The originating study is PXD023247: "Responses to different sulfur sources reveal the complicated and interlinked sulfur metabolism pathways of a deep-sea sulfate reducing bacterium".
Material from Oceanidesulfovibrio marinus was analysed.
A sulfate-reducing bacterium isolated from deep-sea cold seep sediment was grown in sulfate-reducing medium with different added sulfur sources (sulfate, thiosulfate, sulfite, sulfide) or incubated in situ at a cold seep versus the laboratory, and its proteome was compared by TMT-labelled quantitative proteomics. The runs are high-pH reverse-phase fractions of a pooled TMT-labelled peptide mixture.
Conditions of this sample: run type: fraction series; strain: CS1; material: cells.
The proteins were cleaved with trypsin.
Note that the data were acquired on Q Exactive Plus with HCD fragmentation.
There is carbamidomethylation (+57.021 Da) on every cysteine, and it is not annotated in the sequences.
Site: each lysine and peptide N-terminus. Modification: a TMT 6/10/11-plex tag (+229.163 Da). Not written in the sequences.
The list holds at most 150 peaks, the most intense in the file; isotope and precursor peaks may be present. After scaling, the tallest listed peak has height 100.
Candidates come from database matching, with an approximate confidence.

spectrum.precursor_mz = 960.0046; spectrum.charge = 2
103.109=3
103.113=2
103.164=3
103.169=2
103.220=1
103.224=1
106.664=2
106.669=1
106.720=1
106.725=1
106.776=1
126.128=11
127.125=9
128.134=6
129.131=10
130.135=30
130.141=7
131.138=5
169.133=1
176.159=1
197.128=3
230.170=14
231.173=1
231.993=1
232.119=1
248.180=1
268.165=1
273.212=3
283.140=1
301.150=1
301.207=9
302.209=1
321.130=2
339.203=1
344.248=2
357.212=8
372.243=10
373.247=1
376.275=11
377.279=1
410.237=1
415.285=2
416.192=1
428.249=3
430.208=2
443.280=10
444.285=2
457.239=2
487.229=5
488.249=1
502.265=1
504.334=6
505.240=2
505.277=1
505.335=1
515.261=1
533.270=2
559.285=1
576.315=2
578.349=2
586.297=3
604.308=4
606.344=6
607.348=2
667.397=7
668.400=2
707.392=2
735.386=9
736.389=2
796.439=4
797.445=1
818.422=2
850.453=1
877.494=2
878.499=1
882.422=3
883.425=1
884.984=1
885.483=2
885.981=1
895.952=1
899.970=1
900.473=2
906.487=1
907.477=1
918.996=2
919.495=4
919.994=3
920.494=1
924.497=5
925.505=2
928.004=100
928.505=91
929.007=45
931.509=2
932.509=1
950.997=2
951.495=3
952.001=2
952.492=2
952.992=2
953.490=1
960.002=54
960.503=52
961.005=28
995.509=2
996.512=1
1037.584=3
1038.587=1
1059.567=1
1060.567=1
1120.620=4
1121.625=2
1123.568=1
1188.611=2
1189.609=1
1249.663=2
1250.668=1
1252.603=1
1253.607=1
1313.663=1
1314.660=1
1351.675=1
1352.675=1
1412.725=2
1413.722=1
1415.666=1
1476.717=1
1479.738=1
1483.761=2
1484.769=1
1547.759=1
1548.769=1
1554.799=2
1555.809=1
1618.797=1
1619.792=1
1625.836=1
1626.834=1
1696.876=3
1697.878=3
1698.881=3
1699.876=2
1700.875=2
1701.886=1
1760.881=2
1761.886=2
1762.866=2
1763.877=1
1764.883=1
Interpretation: AAAYEM[+15.9949]IQEYQK
Estimated confidence: 99%
Alternative assignments: none found
Modified residues: oxidation on M6 | Molecular formula: C80[13C]8H137N17[15N]2O26S | Calculated monoisotopic mass: 1917.9912 Da | Precursor error: +1.8 ppm | Share of listed intensity explained: 84% | Bonds covered: 11 of 11 | Observed mass: 1917.995 Da | Order not shown by the fragments: none
Peak labels: 928.004 is precursor-64^2+; 928.505 is precursor-64^2+ 13C; 960.002 is precursor^2+; 960.503 is precursor^2+ 13C; 929.007 is precursor-64^2+ 13C2; 130.135 is reporter ion; 961.005 is precursor^2+ 13C2; 230.170 is cleaved tag; 376.275 is y1; 126.128 is reporter ion; 443.280 is b3; 129.131 is reporter ion; 372.243 is b2; 301.207 is b1; 127.125 is reporter ion; 735.386 is b5; 667.397 is y3; 130.141 is reporter ion; 128.134 is reporter ion; 504.334 is y2; 606.344 is b4; 131.138 is reporter ion; 924.497 is y5; 796.439 is y4; 1120.620 is y7-64; 273.212 is a1; 951.495 is precursor-18^2+ 13C; 1037.584 is y6; 882.422 is b6; 1412.725 is y9-64; 950.997 is precursor-18^2+; 818.422 is b6-64; 444.285 is b3 13C; 736.389 is b5 13C; 578.349 is a4; 1188.611 is b9-64; 344.248 is a2; 1249.663 is y8-64; 1121.625 is y7-64 13C; 668.400 is y3 13C; 415.285 is a3; 931.509 is b7-64; 952.001 is precursor-18^2+ 13C2; 925.505 is y5 13C; 607.348 is b4 13C; 707.392 is a5; 1554.799 is y11-64; 1483.761 is y10-64; 995.509 is b7; 1252.603 is b9; 1038.587 is y6 13C; 1555.809 is y11-64 13C; 797.445 is y4 13C; 1484.769 is y10-64 13C; 1250.668 is y8-64 13C; 1413.722 is y9-64 13C; 907.477 is y5-17; 1123.568 is b8; 1476.717 is y9; 373.247 is b2 13C; 505.335 is y2 13C; 377.279 is y1 13C; 1415.666 is b10; 883.425 is b6 13C; 1059.567 is b8-64; 1351.675 is b10-64; 1313.663 is y8; 996.512 is b7 13C; 1479.738 is b11-64; 1253.607 is b9 13C; 1618.797 is y11; 1060.567 is b8-64 13C; 302.209 is b1 13C; 1189.609 is b9-64 13C; 1352.675 is b10-64 13C; 932.509 is b7-64 13C; 231.173 is cleaved tag 13C; 1619.792 is y11 13C; 906.487 is y5-18; 1547.759 is y10; 1548.769 is y10 13C; 1314.660 is y8 13C